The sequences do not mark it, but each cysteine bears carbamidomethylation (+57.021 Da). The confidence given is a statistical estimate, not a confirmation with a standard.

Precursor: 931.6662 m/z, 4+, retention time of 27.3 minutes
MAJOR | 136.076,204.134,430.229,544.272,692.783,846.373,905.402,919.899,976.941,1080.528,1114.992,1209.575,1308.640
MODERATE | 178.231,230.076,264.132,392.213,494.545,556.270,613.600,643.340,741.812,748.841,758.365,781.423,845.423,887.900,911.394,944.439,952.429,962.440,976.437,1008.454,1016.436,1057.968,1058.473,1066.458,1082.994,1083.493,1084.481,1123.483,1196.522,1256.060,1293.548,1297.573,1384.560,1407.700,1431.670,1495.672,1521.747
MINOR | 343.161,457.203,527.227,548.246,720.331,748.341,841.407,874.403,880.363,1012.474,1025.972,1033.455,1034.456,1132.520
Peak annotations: {"y2 +GK": 204.134, "y4 +PE": 430.229, "y5 +N": 544.272, "y6 +V": 643.340, "y7 +D": 758.365, "y8 +M[+15.9949]": 905.402, "y9 +Q": 1033.455, "y10 +Y": 1196.522, "y11 +T": 1297.573, "y13 +PT": 1495.672, "y13++": 748.341, "b4": 548.246, "b6 +AT": 720.331, "b7 +C": 880.363, "b8 +K": 1008.454, "b9 +D": 1123.483, "b11 +TC": 1384.560, "b11++": 692.783, "b12+++ +P": 494.545, "b14++ +PL": 846.373, "b15++ +M[+15.9949]": 919.899, "b15+++": 613.600, "b16++ +L": 976.437, "b17++ +Y": 1057.968, "b18++ +N": 1114.992, "y8-CH4SO": 841.407, "y9-NH3": 1016.436, "y10-CH4SO": 1132.520, "y13-CH4SO": 1431.670, "b21-NH3++": 1256.060, "imm(Y)": 136.076, "b16++ M+1": 976.941, "y9 M+1": 1034.456, "b17++ M+1": 1058.473}
Rank 1: FRDEATCKDTCPPLM[+15.9949]LYNPTTYQM[+15.9949]DVNPEGK
How sure: near certain, 99%
Monoisotopic mass: 3722.6361 Da
Mass error: -0.1 ppm
Bond coverage: 21 of 30
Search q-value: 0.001
Organism: Homo sapiens
Order taken from the database: F1-E4, A5-T6, T10-C11, P13-L14, P19-T20, P28-E29, G30-K31

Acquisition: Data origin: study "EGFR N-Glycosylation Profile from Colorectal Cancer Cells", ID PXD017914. The sample was prepared from Homo sapiens. The sample: material: EGFR immunoprecipitate from colorectal cancer cells (in-gel digest); extract: EGFR immunoprecipitation, ~170 kDa gel band. Digestion enzyme: trypsin. Data were collected with HCD fragmentation on Orbitrap Fusion.